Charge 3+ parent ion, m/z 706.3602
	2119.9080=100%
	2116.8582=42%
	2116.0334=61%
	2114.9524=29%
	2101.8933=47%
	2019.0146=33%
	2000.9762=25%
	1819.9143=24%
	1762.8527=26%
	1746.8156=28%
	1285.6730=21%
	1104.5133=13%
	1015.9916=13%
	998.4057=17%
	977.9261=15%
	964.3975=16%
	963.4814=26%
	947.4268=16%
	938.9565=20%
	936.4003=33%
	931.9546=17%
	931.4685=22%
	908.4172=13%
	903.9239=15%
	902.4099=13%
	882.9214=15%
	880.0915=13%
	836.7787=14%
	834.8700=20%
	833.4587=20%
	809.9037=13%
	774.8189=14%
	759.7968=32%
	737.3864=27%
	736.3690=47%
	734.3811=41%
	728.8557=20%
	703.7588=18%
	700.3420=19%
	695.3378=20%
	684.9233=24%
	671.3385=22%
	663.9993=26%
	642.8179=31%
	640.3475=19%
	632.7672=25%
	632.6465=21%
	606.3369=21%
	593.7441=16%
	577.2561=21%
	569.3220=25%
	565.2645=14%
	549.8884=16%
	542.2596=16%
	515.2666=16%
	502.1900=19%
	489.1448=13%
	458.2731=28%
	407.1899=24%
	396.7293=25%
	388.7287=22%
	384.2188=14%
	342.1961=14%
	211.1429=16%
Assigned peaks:
458.2731: y4
642.8179: b11(2+)
734.3811: y6
736.3690: y12(2+)
833.4587: y7
931.4685: y15(2+)
963.4814: b17-NH3(2+)
1762.8527: y14
2000.9762: y17-NH3
Match: VGVVQYSHK(carb)NEVEFPVSR
Assignment confidence: 0.35
Precursor neutral mass: 2116.059 Da

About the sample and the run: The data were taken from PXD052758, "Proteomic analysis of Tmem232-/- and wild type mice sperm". The sample was taken from Mus musculus. Sample conditions: material: sperm from caudal epididymis; time: 8 weeks old; multiplexed genotypes: Tmem232 knockout and wild type. Proteolysis: trypsin. The spectra were recorded on timsTOF Pro. Fragments with a clear isotope pattern were recalculated as singly charged ions.